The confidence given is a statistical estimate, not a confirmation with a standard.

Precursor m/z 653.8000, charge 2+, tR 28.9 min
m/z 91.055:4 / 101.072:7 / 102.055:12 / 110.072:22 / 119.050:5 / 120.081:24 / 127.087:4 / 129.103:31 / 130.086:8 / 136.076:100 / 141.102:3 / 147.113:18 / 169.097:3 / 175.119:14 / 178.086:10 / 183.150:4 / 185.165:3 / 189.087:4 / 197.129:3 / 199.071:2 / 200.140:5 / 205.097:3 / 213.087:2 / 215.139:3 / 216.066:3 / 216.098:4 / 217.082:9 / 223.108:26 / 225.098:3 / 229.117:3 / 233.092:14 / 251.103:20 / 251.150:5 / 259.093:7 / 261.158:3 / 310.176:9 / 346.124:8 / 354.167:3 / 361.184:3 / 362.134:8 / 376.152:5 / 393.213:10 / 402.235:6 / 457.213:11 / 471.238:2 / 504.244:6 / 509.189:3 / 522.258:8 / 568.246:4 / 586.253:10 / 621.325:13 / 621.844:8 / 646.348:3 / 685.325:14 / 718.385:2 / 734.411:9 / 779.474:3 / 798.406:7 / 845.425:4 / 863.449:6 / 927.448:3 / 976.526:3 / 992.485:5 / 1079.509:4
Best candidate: YSEEIVEM(ox)YK (very high, 99%)
Calculated monoisotopic mass: 1305.5799 Da; Source protein: Myosin-9 (MYH9, P35579); Protein positions: 130-139; Species: Homo sapiens; Measured neutral mass: 1305.585 Da; Order taken from the database: Y1-S2
Interpreted peaks:
ion	m/z
E immonium	102.055
y1-H2O	129.103
y1-NH3	130.086
Y immonium	136.076
y1	147.113
internal-SE-CO	189.087
internal-SE-H2O	199.071
internal-SE	217.082
a2	223.108
internal-VE	229.117
b2-H2O	233.092
b2	251.103
internal-EE	259.093
y2	310.176
internal-SEE	346.124
b3-H2O	362.134
internal-VEM(ox)	376.152
y3-CH4SO	393.213
y3	457.213
b4	509.189
y4-CH4SO	522.258
y4-H2O	568.246
y4	586.253
y5-CH4SO	621.325
y5	685.325
y6-CH4SO	734.411
y6	798.406
y7-CH4SO	863.449
y7	927.448

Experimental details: The sample originates from Homo sapiens. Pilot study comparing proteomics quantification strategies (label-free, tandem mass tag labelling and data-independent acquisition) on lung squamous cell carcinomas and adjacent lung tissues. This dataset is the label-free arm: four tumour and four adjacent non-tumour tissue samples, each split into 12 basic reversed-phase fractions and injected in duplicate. The sample: material: lung tissue; clinical group: lung squamous cell carcinoma tumor; method: label-free LC-MS/MS, Q Exactive, basic reversed-phase fractionation; fraction: bRPLC fraction 06. Dissociation method: HCD.